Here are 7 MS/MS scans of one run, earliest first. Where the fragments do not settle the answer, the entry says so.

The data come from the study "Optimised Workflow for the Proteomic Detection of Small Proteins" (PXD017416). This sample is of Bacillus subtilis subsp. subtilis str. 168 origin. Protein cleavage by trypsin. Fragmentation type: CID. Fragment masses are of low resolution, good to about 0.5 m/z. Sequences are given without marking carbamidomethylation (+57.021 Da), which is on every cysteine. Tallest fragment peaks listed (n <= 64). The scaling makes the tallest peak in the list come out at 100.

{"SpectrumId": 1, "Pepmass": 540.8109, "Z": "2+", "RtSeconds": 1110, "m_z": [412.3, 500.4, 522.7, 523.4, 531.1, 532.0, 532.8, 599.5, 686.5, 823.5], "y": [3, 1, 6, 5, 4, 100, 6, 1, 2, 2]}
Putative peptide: QEHSVVLIR (highly likely)
Modified residues: none | Precursor mass error: -1.4 ppm | Intensity explained: 84% | Bond coverage: 4 of 8 | Source protein: Small ribosomal subunit protein uS12 (rpsL, P21472) | Position in protein: 88-96 | Observed mass: 1079.607 Da
Labelled peaks:
500.4: y4
599.5: y5
686.5: y6
823.5: y7
412.3: y7++
532.0: precursor-H2O++

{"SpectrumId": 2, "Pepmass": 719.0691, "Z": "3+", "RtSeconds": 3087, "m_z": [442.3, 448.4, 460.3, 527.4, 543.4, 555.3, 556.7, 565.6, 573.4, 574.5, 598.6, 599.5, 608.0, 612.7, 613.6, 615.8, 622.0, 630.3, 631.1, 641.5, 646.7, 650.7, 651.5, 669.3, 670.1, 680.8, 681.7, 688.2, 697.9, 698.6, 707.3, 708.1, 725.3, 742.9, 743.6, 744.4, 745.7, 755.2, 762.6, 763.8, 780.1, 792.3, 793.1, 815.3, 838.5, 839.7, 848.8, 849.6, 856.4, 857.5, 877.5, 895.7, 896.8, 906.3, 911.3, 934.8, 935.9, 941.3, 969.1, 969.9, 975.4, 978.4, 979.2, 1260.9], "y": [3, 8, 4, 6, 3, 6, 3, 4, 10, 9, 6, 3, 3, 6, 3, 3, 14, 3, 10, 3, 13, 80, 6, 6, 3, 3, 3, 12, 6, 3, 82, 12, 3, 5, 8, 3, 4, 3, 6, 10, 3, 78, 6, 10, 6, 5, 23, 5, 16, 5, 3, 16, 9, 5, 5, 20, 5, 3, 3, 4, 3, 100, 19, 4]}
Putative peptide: AESGDLGILPGHIPTVAPLKIG (almost certain)
Modified residues: none | Precursor mass error: -9.0 ppm | Intensity explained: 70% | Bond coverage: 10 of 21 | Source protein: ATP synthase epsilon chain (atpC, P37812) | Position in protein: 27-48 | Observed mass: 2154.185 Da
Labelled peaks:
527.4: y5
895.7: y9
650.7: y13++
707.3: y14++
763.8: y15++
792.3: y16++
848.8: y17++
906.3: y18++
934.8: y19++
978.4: y20++
460.3: b5
573.4: b6
630.3: b7
856.4: b9
1260.9: b13
631.1: b13++
815.3: b17++
442.3: b5-H2O
838.5: b9-H2O
622.0: b13-H2O++
857.5: b9 13C
896.8: y9 13C

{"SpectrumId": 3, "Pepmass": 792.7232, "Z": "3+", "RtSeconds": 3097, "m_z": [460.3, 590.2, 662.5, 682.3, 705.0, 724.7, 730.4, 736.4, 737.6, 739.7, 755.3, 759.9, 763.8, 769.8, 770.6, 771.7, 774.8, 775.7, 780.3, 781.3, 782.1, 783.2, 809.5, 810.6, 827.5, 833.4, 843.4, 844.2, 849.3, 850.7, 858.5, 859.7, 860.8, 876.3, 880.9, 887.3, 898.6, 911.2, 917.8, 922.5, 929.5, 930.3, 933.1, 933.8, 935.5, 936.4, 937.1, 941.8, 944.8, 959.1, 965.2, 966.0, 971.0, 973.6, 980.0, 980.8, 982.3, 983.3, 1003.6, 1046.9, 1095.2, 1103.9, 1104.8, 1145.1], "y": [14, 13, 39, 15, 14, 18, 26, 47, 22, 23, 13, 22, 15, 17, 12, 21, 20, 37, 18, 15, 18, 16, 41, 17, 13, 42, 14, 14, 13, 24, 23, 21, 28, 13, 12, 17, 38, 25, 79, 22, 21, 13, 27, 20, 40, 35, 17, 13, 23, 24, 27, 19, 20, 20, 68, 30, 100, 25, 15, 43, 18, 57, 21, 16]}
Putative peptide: VANEENNQDALQKLFSDIATR (almost certain)
Modified residues: none | Precursor mass error: -10.1 ppm | Intensity explained: 33% | Bond coverage: 10 of 20 | Source protein: Large ribosomal subunit protein bL17 (rplQ, P20277) | Position in protein: 70-90 | Observed mass: 2375.148 Da
Labelled peaks:
460.3: y4
662.5: y6
809.5: y7
922.5: y8
739.7: y13++
860.8: y15++
917.8: y16++
982.3: y17++
1046.9: y18++
1103.9: y19++
736.4: y19+++
959.1: b17++
810.6: y7 13C

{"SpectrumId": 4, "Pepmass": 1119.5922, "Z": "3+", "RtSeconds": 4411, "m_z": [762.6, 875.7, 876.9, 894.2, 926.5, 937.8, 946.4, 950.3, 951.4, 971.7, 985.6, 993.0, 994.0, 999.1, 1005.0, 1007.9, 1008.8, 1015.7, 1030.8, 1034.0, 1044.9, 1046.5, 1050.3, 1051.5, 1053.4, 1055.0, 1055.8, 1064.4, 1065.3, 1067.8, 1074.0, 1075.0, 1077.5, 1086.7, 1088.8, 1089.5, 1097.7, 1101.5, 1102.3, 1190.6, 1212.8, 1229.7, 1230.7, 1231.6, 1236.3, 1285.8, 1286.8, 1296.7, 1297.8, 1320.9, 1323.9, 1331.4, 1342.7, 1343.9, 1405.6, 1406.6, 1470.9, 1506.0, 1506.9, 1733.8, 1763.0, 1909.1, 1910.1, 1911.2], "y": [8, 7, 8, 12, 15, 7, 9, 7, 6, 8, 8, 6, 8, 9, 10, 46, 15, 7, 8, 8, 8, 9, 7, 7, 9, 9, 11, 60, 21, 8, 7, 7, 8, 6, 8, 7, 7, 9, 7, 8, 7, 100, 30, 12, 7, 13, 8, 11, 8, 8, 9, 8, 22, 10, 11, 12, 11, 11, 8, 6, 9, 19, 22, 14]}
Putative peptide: LDLVDKVQ[Deamidated]KELDILEVYLPEQLSEEELR (about even) / LDLVDKVQKELDILEVYLPEQLSEEELR selected as M+1 (about even)
The 1 Da shift has two readings: isotope or deamidation.
Source protein: Uncharacterized protein YqeY (yqeY, P54464) | Position in protein: 74-101 | Observed mass: 3355.755 Da
Labelled peaks (first sequence):
762.6: y6
875.7: y7
1229.7: y10
1342.7: y11
1506.0: y12
1733.8: y14
926.5: b16++
1007.9: b17++
1064.4: b18++
1406.6: b24++
1470.9: b25++
985.6: y8-H2O
1212.8: y10-NH3
971.7: y16-H2O++
999.1: b17-H2O++
1055.8: b18-H2O++ or b27-H2O+++
1230.7: y10 13C
1343.9: y11 13C
1506.9: y12 13C

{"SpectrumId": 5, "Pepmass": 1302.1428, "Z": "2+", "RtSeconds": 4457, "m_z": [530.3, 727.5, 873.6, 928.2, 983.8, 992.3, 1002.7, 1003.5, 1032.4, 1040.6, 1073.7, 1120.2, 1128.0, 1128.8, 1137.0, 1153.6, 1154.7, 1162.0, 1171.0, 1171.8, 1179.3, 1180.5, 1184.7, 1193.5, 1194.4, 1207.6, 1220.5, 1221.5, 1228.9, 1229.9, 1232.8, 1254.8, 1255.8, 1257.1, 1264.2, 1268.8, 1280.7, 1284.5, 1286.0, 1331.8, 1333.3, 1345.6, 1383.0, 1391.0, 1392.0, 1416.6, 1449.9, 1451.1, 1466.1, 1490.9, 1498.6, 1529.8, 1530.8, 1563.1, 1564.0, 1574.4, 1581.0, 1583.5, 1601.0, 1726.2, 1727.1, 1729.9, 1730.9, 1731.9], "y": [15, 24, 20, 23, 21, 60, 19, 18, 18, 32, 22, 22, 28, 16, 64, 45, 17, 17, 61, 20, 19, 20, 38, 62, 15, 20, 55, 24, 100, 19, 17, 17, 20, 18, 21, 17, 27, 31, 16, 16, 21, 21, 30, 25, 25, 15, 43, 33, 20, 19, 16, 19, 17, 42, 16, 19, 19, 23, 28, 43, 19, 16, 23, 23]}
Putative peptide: FDEIDEKYLTQFAETLEKALAQ selected as M+1 (almost certain)
Modified residues: none | Intensity explained: 49% | Bond coverage: 13 of 21 | Source protein: Protein YtsP (ytsP, O34553) | Position in protein: 142-163 | Observed mass: 2602.271 Da (M+1 peak)
Labelled peaks:
530.3: y5
873.6: y8
1002.7: y9
1073.7: y10
1220.5: y11
1449.9: y13
1563.1: y14
1726.2: y15
992.3: y17++
1171.0: y20++
1040.6: b8
1153.6: b9
1254.8: b10
1383.0: b11
1529.8: b12
1601.0: b13
1729.9: b14
1137.0: b19++
1193.5: b20++
1331.8: y12-NH3
1154.7: b9 13C
1221.5: y11 13C
1451.1: y13 13C
1530.8: b12 13C
1564.0: y14 13C
1727.1: y15 13C

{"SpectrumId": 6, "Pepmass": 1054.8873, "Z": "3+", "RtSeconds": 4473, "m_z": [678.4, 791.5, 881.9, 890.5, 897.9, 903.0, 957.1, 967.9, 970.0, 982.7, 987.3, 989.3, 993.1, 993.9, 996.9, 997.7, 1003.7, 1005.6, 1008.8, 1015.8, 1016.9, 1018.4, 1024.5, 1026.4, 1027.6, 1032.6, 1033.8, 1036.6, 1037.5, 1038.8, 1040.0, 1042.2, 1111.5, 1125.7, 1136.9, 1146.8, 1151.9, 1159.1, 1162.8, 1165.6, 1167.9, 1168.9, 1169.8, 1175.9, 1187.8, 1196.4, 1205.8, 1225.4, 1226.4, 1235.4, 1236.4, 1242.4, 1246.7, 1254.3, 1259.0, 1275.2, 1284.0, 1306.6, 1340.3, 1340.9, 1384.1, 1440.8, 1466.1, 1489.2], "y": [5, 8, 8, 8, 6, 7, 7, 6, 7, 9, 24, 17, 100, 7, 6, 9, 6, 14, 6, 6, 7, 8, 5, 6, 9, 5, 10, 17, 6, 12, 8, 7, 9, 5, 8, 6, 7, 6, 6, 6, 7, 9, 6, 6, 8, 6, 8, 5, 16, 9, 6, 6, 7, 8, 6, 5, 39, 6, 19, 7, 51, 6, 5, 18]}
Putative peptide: ANPISIDTEMITLGQFLKLADVIQSGGMAK selected as M+1 (highly likely)
Modified residues: none | Intensity explained: 53% | Bond coverage: 14 of 29 | Source protein: Probable ribosome maturation protein RlbA (rlbA, P05650) | Position in protein: 2-31 | Observed mass: 3161.640 Da (M+1 peak)
Labelled peaks:
678.4: y7
791.5: y8
890.5: y9
1005.6: y10
881.9: y17++
989.3: y19++
1111.5: y21++
1175.9: y22++
1226.4: y23++
1284.0: y24++
1340.3: y25++
1384.1: y26++
1489.2: y28++
993.1: y28+++
987.3: b18++
1136.9: b21++
1036.6: y20-H2O++

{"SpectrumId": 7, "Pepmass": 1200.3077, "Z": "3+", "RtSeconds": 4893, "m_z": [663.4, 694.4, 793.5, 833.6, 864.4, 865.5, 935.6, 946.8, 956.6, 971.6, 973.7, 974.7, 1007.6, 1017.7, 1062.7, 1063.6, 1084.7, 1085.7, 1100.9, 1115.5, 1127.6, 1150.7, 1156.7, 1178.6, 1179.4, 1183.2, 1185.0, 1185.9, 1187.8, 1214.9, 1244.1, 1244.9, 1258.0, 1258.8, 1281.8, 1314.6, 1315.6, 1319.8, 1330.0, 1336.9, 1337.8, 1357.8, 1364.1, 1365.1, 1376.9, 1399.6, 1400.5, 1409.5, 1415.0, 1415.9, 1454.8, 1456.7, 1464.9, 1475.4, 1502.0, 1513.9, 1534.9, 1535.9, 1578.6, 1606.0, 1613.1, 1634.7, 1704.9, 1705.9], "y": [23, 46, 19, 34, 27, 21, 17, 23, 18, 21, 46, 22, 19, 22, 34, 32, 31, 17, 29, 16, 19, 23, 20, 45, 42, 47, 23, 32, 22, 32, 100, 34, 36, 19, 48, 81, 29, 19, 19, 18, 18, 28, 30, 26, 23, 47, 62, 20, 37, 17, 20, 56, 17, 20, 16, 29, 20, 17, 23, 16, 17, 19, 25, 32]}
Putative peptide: none found
Observed mass: 3597.901 Da